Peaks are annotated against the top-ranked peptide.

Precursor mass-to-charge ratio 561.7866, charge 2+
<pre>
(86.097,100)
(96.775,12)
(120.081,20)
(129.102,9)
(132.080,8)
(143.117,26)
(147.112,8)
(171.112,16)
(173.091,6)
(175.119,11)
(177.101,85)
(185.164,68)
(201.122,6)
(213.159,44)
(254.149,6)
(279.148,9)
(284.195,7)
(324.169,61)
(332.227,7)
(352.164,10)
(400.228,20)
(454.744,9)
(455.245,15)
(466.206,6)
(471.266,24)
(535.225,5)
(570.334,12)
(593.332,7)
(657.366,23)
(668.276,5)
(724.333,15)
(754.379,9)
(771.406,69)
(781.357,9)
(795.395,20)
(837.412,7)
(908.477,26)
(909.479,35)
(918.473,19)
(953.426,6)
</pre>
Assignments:
175.119 y1
400.228 y3
471.266 y4
570.334 y5
657.366 y6
771.406 y7
918.473 y8
352.164 b2
466.206 b3
754.379 y7-17
535.225 b4-18
177.101 a1
324.169 a2
143.117 internal VA-28
171.112 internal VA
120.081 imm F
Interpretation: [Carbamidomethyl]-FFNSVAPQR 0.85; alternatively another sequence or form 0.15
Modifications: carbamidomethylation on the N-terminus
Formula: C51H75N15O14
Calculated monoisotopic mass: 1121.5618 Da
Mass error: -2.8 ppm
Backbone bonds with an ion: 7 of 8
Measured neutral mass: 1121.559 Da
Order taken from the database: P7-Q8

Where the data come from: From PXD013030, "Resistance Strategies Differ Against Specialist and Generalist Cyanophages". Sample conditions: organism: Synechococcus; treatment: cyanophage infection. Digestion enzyme: trypsin. Fragment spectra were generated by HCD and measured on Q Exactive.